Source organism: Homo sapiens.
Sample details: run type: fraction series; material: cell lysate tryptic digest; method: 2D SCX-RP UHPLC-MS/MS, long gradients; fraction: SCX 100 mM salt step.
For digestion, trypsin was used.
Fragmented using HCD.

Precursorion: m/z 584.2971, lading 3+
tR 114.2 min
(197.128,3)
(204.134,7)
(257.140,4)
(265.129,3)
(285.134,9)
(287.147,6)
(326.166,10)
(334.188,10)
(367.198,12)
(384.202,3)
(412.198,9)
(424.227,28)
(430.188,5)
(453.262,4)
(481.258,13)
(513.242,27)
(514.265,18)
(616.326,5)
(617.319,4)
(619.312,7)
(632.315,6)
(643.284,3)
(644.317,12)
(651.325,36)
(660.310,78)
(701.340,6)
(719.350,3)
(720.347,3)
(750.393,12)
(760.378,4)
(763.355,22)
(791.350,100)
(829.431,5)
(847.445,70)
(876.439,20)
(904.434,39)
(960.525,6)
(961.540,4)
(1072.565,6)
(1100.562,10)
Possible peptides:
1) (carb)-SRPEFMLPVHFYGK, 0.99
PTMs: carbamylation on the N-terminus | Mass error: +1.9 ppm | Matched intensity: 92% | Bond coverage: 11 of 13 | Measured neutral mass: 1749.869 Da | Order taken from the database: S1-R2, G13-K14
Fragment ions: 197.128 is PV internal | 204.134 is y2 | 257.140 is HF-CO internal | 285.134 is HF internal | 287.147 is b2 | 326.166 is y5^2 | 334.188 is PVH internal | 367.198 is y3 | 384.202 is b3 | 424.227 is y7^2 | 481.258 is PVHF internal | 513.242 is b4 | 514.265 is y4 | 619.312 is b10^2 | 632.315 is a5 | 643.284 is b5-NH3 | 644.317 is PVHFY internal | 651.325 is y5 | 660.310 is b5 | 701.340 is PVHFYG internal | 750.393 is y6 | 763.355 is a6 | 791.350 is b6 | 847.445 is y7 | 876.439 is a7 | 904.434 is b7 | 960.525 is y8 | 1072.565 is a9 | 1100.562 is b9